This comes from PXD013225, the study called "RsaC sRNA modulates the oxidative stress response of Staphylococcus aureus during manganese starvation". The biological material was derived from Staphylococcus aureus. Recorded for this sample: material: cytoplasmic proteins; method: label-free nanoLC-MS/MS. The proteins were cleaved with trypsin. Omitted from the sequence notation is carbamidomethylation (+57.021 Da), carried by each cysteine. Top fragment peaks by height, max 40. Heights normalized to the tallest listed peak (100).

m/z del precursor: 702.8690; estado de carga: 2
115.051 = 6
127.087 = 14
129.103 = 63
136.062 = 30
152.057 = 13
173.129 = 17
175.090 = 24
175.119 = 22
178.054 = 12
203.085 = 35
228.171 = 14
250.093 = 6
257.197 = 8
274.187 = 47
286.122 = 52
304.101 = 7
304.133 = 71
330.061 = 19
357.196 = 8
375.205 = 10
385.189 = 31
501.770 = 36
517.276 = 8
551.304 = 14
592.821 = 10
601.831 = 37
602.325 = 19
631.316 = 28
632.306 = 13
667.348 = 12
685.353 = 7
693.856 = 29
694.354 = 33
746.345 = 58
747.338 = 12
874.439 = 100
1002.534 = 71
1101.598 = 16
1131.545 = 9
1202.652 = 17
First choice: AMTVKKDNNEVR - 0.99
PTMs: none
Formula: C57H101N19O20S
Explained intensity: 75%
Cleavages seen: 10 of 11
Protein's organism: Staphylococcus aureus
Neutral mass: 1403.723 Da
Peaks accounted for: a2 (175.090), y1 (175.119), b2 (203.085), internal VK (228.171), internal KK (257.197), y2 (274.187), b3-H2O (286.122), b3 (304.133), b4-H2O (385.189), y8++ (501.770), y4 (517.276), y9++ (551.304), y10-H2O++ (592.821), y10++ (601.831), y5 (631.316), y11++ (667.348), precursor-H2O++ (693.856), precursor-NH3++ (694.354), y6 (746.345), y7 (874.439), y8 (1002.534), y9 (1101.598), b10 (1131.545), y10 (1202.652)